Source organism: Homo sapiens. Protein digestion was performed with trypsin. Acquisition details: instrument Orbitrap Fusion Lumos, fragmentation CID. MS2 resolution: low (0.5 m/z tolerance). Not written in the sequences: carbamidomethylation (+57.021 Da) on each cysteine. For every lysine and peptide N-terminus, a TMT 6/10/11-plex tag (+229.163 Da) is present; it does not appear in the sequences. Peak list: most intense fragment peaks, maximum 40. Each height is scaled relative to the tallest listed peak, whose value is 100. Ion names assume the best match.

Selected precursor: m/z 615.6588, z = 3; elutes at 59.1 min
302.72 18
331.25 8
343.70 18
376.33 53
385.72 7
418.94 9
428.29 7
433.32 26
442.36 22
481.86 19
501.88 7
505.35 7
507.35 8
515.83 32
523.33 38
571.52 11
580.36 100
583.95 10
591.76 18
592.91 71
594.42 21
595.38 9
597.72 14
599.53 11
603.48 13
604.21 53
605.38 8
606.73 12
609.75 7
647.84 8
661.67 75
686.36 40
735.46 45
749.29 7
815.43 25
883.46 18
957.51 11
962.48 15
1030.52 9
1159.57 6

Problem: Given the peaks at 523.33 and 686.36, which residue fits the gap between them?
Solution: Delta = 163.03; match: tyrosine (Y) (residue mass 163.06).

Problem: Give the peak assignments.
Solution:
y3++: 343.70
y1: 376.33
b5++: 385.72
b6-H2O++: 433.32
b6++: 442.36
y5++: 481.86
y2-H2O: 505.35
b7++: 515.83
y2: 523.33
b8-H2O++: 571.52
b8++: 580.36
parent-H2O+++: 609.75
b9++: 661.67
y3: 686.36
b10++: 735.46
y4: 815.43
b6: 883.46
y5: 962.48
b7: 1030.52
b8: 1159.57

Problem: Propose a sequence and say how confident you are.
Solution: HSTQSLFEYM[+15.9949]K [high]

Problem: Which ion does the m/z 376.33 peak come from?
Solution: You are looking at y1 at m/z 376.33, which corresponds to the last residue (K), charge 1+.